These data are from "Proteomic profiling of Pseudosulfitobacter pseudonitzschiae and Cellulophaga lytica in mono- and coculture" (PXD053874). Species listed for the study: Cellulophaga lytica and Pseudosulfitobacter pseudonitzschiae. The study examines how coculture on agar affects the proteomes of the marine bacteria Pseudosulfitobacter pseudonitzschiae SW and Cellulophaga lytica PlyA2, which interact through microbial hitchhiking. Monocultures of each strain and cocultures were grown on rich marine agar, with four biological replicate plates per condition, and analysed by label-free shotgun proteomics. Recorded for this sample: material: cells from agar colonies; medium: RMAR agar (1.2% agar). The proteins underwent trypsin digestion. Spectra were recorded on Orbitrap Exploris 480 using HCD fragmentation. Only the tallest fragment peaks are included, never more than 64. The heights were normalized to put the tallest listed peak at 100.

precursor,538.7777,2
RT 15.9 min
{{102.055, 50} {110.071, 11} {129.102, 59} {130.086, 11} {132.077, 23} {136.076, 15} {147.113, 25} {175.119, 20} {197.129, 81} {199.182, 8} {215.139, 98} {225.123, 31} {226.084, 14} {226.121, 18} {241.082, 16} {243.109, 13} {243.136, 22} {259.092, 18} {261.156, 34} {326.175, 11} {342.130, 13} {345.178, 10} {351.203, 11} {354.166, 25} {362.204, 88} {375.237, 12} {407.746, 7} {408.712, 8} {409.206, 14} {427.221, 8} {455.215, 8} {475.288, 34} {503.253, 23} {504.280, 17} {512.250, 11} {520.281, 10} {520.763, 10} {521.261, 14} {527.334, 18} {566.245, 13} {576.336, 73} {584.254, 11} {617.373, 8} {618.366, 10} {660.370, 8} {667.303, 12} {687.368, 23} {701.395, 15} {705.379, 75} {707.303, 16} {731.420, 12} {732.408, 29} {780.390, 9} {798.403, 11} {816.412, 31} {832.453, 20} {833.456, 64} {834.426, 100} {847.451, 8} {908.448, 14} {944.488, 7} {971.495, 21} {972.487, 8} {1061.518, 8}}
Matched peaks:
102.055 a1
129.102 y1-H2O
130.086 y1-NH3
147.113 y1
215.139 a2
225.123 b2-H2O
241.082 int(EE-H2O)
243.136 b2
259.092 int(EE)
261.156 y2
345.178 y3-NH3
354.166 b3-H2O
362.204 y3
408.712 y7-H2O²⁺
475.288 y4
576.336 y5
584.254 b5-H2O
687.368 y6-H2O
705.379 y6
834.426 y7
Proposed sequence: ELEETITNK
Conf.: high, 99%
Also possible: none in contention
Matched intensity: 53%; Bonds covered: 7 of 8; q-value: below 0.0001; Protein match: Chaperone protein HtpG (Celly_0492, F0R9Z8); Residues: 514-522; Order taken from the database: E1-L2